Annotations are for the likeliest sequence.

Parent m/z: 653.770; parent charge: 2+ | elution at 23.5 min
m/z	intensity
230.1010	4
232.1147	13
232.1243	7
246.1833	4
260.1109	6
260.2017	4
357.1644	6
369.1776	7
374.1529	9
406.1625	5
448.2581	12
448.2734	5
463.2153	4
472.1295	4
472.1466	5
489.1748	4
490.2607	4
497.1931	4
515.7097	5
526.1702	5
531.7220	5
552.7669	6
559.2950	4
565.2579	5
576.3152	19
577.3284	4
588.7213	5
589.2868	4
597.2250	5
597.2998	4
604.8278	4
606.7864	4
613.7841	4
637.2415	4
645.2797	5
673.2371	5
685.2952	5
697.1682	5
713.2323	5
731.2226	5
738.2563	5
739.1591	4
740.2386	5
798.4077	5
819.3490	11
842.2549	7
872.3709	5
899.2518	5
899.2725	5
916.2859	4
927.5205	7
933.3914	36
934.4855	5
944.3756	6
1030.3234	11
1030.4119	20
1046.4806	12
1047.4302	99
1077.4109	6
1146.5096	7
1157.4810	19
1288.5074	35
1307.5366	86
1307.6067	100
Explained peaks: a2 (232.1147); b2 (260.1109); y2 (260.2017); b3 (374.1529); y4 (448.2581); y8-NH3++ (515.7097); y5-NH3 (559.2950); y5 (576.3152); b5 (731.2226); y6 (819.3490); b6-NH3 (842.2549); b7-NH3 (899.2725); b7 (916.2859); y7 (933.3914); b8-NH3 (1030.3234); y8-NH3 (1030.4119); y8 (1047.4302); y9 (1146.5096)
Candidate sequences:
- C[+57.0215]VNNY[+79.9663]QGMLK, secure
Modified residues: carbamidomethylation on C1 and phosphorylation on Y5
Neutral mass: 1305.525 Da

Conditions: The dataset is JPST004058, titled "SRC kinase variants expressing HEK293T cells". The sample material stems from Homo sapiens. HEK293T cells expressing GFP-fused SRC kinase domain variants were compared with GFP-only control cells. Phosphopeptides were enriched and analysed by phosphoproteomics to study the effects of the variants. Conditions of this sample: strain: HEK293T; material: cell lysate; extract: TiO2 phosphopeptide enrichment. Digestion was done with trypsin.